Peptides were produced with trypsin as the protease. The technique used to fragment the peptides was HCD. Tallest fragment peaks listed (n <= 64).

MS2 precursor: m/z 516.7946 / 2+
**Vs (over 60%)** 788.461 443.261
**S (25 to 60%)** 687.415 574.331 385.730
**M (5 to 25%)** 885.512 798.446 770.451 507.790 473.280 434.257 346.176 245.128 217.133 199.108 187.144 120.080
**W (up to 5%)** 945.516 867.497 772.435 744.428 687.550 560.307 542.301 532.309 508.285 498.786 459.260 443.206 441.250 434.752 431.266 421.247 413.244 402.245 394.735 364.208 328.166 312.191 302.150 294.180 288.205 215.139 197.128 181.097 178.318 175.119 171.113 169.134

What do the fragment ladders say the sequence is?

Precursor (2+) at m/z 516.7946: neutral mass 1031.575 Da.

y series, read from the C-terminus, beginning at water plus a proton (19.018):
y1 175.119: +156.101 = R
y2 288.205: +113.086 = L/I
y3 402.245: +114.040 = N
y4 473.280: +71.035 = A
y5 574.331: +101.051 = T
y6 687.415: +113.084 = L/I
y7 788.461: +101.046 = T
y8 885.512: +97.051 = P
Last y -> MH+ (whole peptide): 147.07 = F

For the b series, read from the N-terminus and start from a proton (1.007):
b2 245.128: +244.121 = a gap that fits F + P, or L/I + M (order open)
b3 346.176: +101.048 = T
b4 459.260: +113.084 = L/I
b5 560.307: +101.047 = T

The matching sequence is FPTLTANIR, which has a calculated mass of 1031.576 Da. The steps do not tell L from I, so the letters chosen there are not shown by the ladders.

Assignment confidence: very strong, 99%
Marked peaks:
ion	m/z
y1+	175.119
y2+	288.205
y3+	402.245
y4+	473.280
y5+	574.331
y6+	687.415
y7+	788.461
y7++	394.735
y8+	885.512
y8++	443.261
b2+	245.128
b3+	346.176
b4+	459.260
b5+	560.307
y7-H2O+	770.451
y7-H2O++	385.730
y8-H2O+	867.497
y8-H2O++	434.257
y8-NH3++	434.752
b3-H2O+	328.166
b4-H2O+	441.250
b5-H2O+	542.301
a2+	217.133
a4+	431.266
a5+	532.309
precursor-H2O++	507.790
precursor-NH3++	508.285
internal PT-CO	171.113
internal PT-H2O	181.097
internal TL-CO	187.144
internal TL-H2O	197.128
internal PT	199.108
internal TL	215.139
internal PTL-H2O	294.180
internal PTL	312.191
imm(F)	120.080